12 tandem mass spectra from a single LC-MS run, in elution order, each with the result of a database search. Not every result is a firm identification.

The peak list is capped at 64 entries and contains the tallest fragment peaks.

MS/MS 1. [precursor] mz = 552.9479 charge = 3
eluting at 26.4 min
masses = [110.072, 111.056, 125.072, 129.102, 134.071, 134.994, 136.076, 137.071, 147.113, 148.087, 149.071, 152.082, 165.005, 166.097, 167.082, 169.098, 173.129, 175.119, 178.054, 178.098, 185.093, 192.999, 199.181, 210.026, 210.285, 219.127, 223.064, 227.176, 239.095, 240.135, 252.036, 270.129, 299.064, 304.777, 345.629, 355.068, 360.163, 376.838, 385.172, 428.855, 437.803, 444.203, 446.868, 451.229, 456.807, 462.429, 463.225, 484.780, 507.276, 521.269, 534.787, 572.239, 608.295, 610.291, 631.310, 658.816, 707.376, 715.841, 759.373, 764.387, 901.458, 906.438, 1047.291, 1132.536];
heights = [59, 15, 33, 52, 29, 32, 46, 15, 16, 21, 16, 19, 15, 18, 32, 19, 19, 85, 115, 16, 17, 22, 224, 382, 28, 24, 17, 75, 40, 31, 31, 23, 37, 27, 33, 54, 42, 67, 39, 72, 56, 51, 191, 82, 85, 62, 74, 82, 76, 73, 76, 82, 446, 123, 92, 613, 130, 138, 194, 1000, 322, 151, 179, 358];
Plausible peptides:
1) IINPSGSSHGVSSTTGR | 99%
Molecular formula: C67H113N23O26
Stretches of unproven order: G6-S8, S13-G16
Ions assigned: 175.119 [y1], 521.269 [y5], 608.295 [y6], 707.376 [y7], 764.387 [y8], 901.458 [y9], 451.229 [y9++], 1132.536 [y12], 610.291 [y13++], 658.816 [y14++], 715.841 [y15++], 227.176 [b2], 199.181 [a2], 167.082 [PS-H2O internal], 185.093 [PS internal], 110.072 [imm. H]

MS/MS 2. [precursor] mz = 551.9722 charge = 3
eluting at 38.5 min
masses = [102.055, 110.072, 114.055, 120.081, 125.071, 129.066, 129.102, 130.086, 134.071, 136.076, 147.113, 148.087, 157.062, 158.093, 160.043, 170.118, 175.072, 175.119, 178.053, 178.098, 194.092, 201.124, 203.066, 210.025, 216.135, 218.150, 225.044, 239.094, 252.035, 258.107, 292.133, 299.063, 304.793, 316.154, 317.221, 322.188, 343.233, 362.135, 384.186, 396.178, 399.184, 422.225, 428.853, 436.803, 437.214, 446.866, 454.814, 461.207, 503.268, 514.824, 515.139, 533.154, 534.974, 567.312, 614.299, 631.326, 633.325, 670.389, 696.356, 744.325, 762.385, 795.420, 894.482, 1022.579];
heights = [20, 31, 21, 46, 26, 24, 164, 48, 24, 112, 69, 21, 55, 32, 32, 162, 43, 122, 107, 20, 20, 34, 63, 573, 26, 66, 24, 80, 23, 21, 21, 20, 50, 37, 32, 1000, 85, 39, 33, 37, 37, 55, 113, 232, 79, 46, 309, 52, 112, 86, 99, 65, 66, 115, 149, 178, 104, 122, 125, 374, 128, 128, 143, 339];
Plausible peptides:
1) SDLTSKKVVEYSVAK | 99%
Molecular formula: C73H124N18O25
Stretches of unproven order: S1-D2, T4-K6, Y11-S12
Ions assigned: 147.113 [y1], 218.150 [y2], 317.221 [y3], 567.312 [y5], 696.356 [y6], 795.420 [y7], 894.482 [y8], 1022.579 [y9], 203.066 [b2], 316.154 [b3], 129.102 [y1-H2O], 130.086 [y1-NH3], 201.124 [y2-NH3], 399.184 [b4-H2O], 175.072 [a2], 102.055 [imm. E], 136.076 [imm. Y]

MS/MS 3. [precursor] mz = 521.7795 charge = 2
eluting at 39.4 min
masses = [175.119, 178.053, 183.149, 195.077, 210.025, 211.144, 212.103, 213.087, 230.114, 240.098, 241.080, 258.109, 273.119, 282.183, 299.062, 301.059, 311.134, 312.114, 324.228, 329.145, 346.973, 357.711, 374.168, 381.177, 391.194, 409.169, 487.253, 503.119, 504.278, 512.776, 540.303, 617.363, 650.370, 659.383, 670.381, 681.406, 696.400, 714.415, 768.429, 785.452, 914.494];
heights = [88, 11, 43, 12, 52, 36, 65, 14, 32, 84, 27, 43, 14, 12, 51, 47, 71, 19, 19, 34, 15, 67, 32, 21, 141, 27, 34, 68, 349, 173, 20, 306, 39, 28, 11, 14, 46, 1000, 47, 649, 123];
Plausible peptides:
1) QEAPLITDR | 99%
Molecular formula: C44H75N13O16
Stretches of unproven order: T7-D8
Ions assigned: 175.119 [y1], 391.194 [y3], 504.278 [y4], 617.363 [y5], 714.415 [y6], 357.711 [y6++], 785.452 [y7], 914.494 [y8], 258.109 [b2], 329.145 [b3], 273.119 [y2-NH3], 374.168 [y3-NH3], 487.253 [y4-NH3], 696.400 [y6-H2O], 768.429 [y7-NH3], 240.098 [b2-H2O], 241.080 [b2-NH3], 311.134 [b3-H2O], 409.169 [b4-NH3], 230.114 [a2], 512.776 [parent-H2O++], 183.149 [PL-CO internal], 211.144 [PL internal], 282.183 [APL internal], 324.228 [PLI internal], 540.303 [PLITD internal]

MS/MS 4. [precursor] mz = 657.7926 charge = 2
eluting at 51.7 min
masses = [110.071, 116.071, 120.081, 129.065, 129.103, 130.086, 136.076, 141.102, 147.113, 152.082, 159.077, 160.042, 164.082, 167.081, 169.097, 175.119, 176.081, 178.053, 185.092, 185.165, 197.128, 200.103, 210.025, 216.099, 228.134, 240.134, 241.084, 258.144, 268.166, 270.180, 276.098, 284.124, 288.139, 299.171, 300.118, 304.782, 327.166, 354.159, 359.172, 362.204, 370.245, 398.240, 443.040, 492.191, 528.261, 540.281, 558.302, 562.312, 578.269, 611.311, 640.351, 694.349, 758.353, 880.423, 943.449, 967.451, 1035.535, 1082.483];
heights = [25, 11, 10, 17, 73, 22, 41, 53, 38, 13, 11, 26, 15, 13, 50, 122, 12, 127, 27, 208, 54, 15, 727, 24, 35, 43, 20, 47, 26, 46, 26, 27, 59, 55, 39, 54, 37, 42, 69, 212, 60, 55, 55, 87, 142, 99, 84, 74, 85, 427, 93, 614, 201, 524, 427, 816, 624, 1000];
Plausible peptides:
1) APDSWM[Oxidation]ATYTR | 90%
Molecular formula: C57H83N15O19S
Stretches of unproven order: A1-P2, S4-W5, T8-T10
Ions assigned: 175.119 [y1], 540.281 [y4], 611.311 [y5], 758.353 [y6], 169.097 [b2], 284.124 [b3], 694.349 [y6-CH4SO], 1082.483 [y9-CH4SO], 141.102 [a2], 136.076 [imm. Y]

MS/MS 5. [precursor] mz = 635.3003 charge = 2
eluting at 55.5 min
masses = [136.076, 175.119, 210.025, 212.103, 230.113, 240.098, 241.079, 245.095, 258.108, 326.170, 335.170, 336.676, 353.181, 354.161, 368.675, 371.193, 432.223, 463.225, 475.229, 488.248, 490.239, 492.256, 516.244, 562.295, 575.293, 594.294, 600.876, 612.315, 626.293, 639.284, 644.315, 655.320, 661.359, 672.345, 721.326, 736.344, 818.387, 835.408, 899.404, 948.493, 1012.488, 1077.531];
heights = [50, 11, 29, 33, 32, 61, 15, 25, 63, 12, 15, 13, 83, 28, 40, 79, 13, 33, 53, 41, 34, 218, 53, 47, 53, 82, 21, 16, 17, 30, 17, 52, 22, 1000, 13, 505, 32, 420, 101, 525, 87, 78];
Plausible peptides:
1) QELYPM[Oxidation]PYGR | 99%
Molecular formula: C57H84N14O17S
Stretches of unproven order: Q1-E2, P5-M6, P7-G9
Ions assigned: 175.119 [y1], 492.256 [y4], 736.344 [y6], 368.675 [y6++], 899.404 [y7], 1012.488 [y8], 258.108 [b2], 371.193 [b3], 475.229 [y4-NH3], 575.293 [y5-CH4SO], 672.345 [y6-CH4SO], 336.676 [y6-CH4SO++], 835.408 [y7-CH4SO], 948.493 [y8-CH4SO], 1077.531 [y9-CH4SO], 240.098 [b2-H2O], 241.079 [b2-NH3], 353.181 [b3-H2O], 516.244 [b4-H2O], 230.113 [a2], 626.293 [parent-H2O++], 136.076 [imm. Y]

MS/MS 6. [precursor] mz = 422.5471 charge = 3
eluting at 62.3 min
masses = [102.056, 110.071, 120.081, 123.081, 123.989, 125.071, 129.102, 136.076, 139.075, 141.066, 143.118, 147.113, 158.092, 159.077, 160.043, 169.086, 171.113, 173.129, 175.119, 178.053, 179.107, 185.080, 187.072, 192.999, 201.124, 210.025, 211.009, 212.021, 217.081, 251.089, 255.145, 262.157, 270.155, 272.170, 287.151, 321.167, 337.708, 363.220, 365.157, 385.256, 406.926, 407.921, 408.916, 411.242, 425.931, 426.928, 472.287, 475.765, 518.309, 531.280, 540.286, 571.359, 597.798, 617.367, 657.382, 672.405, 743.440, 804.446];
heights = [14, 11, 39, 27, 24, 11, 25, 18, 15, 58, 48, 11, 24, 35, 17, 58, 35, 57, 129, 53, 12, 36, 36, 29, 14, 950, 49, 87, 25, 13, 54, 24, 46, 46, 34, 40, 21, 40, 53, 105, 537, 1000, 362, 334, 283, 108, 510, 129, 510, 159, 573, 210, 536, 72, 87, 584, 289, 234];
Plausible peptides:
1) ADEEFRPFVR | 99%
Molecular formula: C57H84N16O17
Stretches of unproven order: P7-V9
Ions assigned: 175.119 [y1], 518.309 [y4], 337.708 [y5++], 411.242 [y6++], 475.765 [y7++], 540.286 [y8++], 597.798 [y9++], 187.072 [b2], 158.092 [y1-NH3], 657.382 [y5-NH3], 804.446 [y6-NH3], 531.280 [y8-H2O++], 159.077 [a2], 102.056 [imm. E], 120.081 [imm. F]

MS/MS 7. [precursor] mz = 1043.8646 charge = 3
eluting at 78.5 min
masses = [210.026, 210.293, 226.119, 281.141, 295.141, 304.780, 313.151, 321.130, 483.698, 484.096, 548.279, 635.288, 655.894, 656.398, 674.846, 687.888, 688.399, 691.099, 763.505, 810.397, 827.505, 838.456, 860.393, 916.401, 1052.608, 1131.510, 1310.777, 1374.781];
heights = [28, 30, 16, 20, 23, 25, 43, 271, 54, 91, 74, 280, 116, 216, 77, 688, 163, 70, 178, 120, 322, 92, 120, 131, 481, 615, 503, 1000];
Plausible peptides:
1) SPAGGHQPPSSQPSQPSQPPQPQPPM[Oxidation]LLIK | 60%
Ions assigned: 827.505 [y7], 1052.608 [y9], 1374.781 [y12], 687.888 [y12++], 313.151 [b4], 635.288 [b7], 1131.510 [b12], 763.505 [y7-CH4SO], 1310.777 [y12-CH4SO], 655.894 [y12-CH4SO++], 295.141 [b4-H2O], 226.119 [QP internal], 548.279 [PPQPQ internal]

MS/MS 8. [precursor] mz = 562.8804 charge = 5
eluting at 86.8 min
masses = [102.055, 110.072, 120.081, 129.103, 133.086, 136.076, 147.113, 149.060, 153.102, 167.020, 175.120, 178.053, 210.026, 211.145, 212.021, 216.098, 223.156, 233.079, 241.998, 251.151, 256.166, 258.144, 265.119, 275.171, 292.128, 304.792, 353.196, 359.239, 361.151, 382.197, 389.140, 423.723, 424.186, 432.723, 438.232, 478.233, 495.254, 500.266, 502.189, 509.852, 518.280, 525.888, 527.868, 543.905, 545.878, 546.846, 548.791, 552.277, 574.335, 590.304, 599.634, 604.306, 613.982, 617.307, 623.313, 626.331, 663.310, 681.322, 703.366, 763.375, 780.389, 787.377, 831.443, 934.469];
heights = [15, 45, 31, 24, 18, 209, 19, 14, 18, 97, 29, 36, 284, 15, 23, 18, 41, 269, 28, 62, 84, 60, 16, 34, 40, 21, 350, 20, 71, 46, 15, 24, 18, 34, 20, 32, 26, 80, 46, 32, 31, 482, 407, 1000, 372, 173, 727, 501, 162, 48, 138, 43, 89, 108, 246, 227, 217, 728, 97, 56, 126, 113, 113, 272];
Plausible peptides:
1) HLEFVHTYAHKFASGAAYVEGGYQK | 99%
Molecular formula: C131H184N34O36
Stretches of unproven order: H1-L2, E3-V5, Y8-A16
Ions assigned: 147.113 [y1], 275.171 [y2], 438.232 [y3], 495.254 [y4], 552.277 [y5], 681.322 [y6], 780.389 [y7], 251.151 [b2], 626.331 [b5], 382.197 [b6++], 432.723 [b7++], 599.634 [b16+++], 934.469 [b17++], 623.313 [b17+++], 129.103 [y1-H2O], 258.144 [y2-NH3], 478.233 [y4-NH3], 663.310 [y6-H2O], 423.723 [b7-H2O++], 223.156 [a2], 216.098 [ASG internal], 102.055 [imm. E], 110.072 [imm. H], 120.081 [imm. F], 136.076 [imm. Y]

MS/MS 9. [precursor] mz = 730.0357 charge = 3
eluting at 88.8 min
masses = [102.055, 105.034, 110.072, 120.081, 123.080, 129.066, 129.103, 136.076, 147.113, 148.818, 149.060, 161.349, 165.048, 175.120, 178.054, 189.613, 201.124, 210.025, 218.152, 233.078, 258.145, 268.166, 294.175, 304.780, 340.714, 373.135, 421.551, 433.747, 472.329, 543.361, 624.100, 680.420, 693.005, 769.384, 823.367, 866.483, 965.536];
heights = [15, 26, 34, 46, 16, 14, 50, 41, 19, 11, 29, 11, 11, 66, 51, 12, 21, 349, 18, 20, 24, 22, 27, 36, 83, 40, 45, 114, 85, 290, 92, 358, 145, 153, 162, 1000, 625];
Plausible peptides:
1) AGEDQAFRNSFVGEHAAILR | 90%
Molecular formula: C95H146N30O30
Stretches of unproven order: A1-G2, E3-D4, Q5-F11, G13-E14, A17-L19
Ions assigned: 175.120 [y1], 472.329 [y4], 543.361 [y5], 680.420 [y6], 340.714 [y6++], 866.483 [y8], 433.747 [y8++], 965.536 [y9], 129.066 [b2], 373.135 [b4], 823.367 [b15++], 102.055 [imm. E], 110.072 [imm. H], 120.081 [imm. F]

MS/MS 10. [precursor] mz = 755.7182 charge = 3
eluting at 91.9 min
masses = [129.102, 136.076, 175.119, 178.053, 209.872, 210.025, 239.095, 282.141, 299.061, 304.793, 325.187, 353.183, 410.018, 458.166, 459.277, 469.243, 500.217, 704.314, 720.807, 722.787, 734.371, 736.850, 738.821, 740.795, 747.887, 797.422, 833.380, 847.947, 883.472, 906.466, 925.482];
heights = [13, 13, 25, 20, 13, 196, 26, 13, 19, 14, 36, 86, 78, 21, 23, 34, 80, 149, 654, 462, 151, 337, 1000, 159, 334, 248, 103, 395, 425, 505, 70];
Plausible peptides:
1) [Gln->pyro-Glu]-QLGAM[Oxidation]ATVGGHSAVLELGDAGRR | 90%
Molecular formula: C94H157N31O32S
Stretches of unproven order: Q1-G3, G9-D19, A20-R22
Ions assigned: 175.119 [y1], 459.277 [y4], 747.887 [y15++], 797.422 [y16++], 847.947 [y17++], 883.472 [y18++], 282.141 [b3], 353.183 [b4], 500.217 [b5], 325.187 [a4]

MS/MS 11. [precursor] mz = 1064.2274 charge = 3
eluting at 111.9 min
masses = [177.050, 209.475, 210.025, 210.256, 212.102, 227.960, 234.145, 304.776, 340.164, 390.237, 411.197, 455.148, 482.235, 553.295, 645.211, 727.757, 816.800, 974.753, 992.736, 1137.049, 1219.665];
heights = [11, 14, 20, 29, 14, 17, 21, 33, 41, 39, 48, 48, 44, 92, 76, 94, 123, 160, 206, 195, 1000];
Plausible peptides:
1) AAPGGQAAQVGLVSHHITFEPQGTGILYGVSK | 60%
Ions assigned: 234.145 [y2], 390.237 [y4], 553.295 [y5], 1219.665 [y12], 482.235 [b6], 212.102 [PGG internal], 340.164 [PGGQ internal], 411.197 [PGGQA internal]

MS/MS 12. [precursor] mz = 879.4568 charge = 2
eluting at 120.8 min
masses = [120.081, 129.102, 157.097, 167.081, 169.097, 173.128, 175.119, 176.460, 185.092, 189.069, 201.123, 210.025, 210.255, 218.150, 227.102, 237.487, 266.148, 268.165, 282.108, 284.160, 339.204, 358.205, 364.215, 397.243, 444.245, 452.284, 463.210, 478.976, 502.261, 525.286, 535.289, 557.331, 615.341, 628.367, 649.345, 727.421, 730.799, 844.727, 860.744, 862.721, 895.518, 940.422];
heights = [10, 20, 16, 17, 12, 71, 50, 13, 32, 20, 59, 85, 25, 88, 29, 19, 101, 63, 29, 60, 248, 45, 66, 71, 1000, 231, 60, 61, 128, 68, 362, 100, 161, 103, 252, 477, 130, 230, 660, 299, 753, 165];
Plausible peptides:
1) GMDPSVLYPAVAIPEAK | 90%
Molecular formula: C80H128N18O24S
Stretches of unproven order: G1-M2, D3-Y8, P9-A10, P14-E15, A16-K17
Ions assigned: 218.150 [y2], 444.245 [y4], 557.331 [y5], 628.367 [y6], 727.421 [y7], 895.518 [y9], 189.069 [b2], 129.102 [y1-H2O], 201.123 [y2-NH3], 157.097 [PS-CO internal], 167.081 [PS-H2O internal], 169.097 [PA internal], 185.092 [PS internal], 227.102 [PE internal], 266.148 [PSV-H2O internal], 268.165 [PAV internal], 284.160 [PSV internal], 339.204 [PAVA internal], 397.243 [PSVL internal], 452.284 [PAVAI internal]

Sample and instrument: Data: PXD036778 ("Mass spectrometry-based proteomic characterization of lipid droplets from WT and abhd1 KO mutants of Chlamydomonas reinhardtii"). Sample: Chlamydomonas reinhardtii. Sample conditions: material: isolated lipid droplets; treatment: nitrogen starvation; genotype: abhd1-2 knockout. Protein cleavage by trypsin. Tandem mass spectra were obtained on Q Exactive HF.